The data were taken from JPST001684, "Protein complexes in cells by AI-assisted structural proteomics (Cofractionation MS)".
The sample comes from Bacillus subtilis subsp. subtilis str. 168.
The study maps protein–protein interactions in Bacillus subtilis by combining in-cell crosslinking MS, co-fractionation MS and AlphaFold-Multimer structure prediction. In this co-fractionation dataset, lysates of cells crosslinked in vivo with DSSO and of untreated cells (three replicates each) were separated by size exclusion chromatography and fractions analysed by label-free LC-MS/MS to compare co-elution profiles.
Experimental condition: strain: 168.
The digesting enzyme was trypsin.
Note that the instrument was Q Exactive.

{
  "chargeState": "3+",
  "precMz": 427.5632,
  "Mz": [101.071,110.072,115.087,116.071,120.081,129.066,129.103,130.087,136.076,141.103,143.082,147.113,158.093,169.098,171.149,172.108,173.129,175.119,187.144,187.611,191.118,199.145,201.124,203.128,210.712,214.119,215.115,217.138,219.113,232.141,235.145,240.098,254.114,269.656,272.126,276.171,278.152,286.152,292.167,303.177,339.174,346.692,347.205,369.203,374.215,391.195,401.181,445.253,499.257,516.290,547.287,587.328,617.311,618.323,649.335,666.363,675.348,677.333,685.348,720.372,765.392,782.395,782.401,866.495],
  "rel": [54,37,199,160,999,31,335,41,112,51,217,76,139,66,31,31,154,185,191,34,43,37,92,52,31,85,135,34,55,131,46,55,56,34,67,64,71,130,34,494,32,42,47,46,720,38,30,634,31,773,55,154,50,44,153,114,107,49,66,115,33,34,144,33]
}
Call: FKE[+14.0157]QFAAAAAGR
Conf.: fairly high
PTMs: methylation on E3; Elemental formula: C58H89N17O16; Calculated mass: 1279.6673 Da; Error: +0.4 ppm; Bond coverage: 9 of 11; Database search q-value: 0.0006; Source protein: Superoxide dismutase [Mn] (sodA, P54375); Neutral mass: 1279.668 Da; Residues whose order the peaks leave open: F1-K2, E3-Q4
Marked peaks:
immonium Q: 101.071
int AA-28: 115.087
immonium F: 120.081
int AG: 129.066
int AA: 143.082
y1-17: 158.093
y1: 175.119
y4^2: 187.611
int FA-28: 191.118
int AAA: 214.119
y2-17: 215.115
int FA: 219.113
y2: 232.141
int E[+14.0157]Q-18: 254.114
int E[+14.0157]Q: 272.126
b2: 276.171
y3-17: 286.152
y3: 303.177
y4: 374.215
y5: 445.253
y6: 516.290
b4: 547.287
y7: 587.328
b5-17: 677.333
b6: 765.392